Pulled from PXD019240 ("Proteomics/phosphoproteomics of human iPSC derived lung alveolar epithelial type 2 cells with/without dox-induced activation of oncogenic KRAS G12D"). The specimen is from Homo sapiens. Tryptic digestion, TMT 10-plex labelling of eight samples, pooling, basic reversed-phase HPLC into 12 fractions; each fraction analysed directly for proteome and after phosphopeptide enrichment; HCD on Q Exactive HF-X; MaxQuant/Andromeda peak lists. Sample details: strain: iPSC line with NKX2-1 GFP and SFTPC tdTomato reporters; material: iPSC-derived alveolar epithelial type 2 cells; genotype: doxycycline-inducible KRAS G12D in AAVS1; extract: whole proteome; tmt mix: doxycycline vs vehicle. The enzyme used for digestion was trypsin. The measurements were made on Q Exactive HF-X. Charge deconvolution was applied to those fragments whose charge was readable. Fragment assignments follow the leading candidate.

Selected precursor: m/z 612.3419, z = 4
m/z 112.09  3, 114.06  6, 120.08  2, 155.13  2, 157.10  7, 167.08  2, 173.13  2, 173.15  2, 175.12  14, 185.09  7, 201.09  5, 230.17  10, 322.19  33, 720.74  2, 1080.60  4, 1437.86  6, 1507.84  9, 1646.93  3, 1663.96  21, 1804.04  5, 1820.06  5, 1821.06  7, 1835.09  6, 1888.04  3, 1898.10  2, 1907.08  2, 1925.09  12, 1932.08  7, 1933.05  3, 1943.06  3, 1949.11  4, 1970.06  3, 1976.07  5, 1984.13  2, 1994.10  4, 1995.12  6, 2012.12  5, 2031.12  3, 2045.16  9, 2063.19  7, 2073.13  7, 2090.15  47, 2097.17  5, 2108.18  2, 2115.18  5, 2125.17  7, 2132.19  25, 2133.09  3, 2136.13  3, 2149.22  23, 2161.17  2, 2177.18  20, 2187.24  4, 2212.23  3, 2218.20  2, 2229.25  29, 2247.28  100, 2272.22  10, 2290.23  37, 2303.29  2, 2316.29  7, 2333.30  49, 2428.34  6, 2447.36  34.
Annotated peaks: 175.12 -> y1 | 322.19 -> y2 | 1080.60 -> y8 | 1437.86 -> y9 | 1663.96 -> y11 | 1820.06 -> y12 | 1949.11 -> y13 | 2149.22 -> y15 | 2333.30 -> y17 | 114.06 -> b1 | 201.09 -> b2 | 2125.17 -> b16 | 1646.93 -> y11-NH3 | 1932.08 -> y13-NH3 | 2045.16 -> y14-NH3 | 2132.19 -> y15-NH3 | 2229.25 -> y16-NH3 | 2316.29 -> y17-NH3 | 2097.17 -> a16 | 157.10 -> SP-CO internal | 167.08 -> SP-H2O internal | 185.09 -> SP internal | 112.09 -> imm. R-NH3 | 120.08 -> imm. F | 230.17 -> whole tag | 1821.06 -> y12 13C
Ranking:
* (ac)-ASPSLERPEK(tmt)GAGK(tmt)SEFR (99%)
Molecular formula: C101[13C]8H178N28[15N]2O33
Calculated mass: 2445.3382 Da
Mass error: +0.1 ppm
Protein: KRR1 small subunit processome component homolog (KRR1, Q13601)
Order not fixed by the main ion series: S4-L5, P8-E9, G11-E16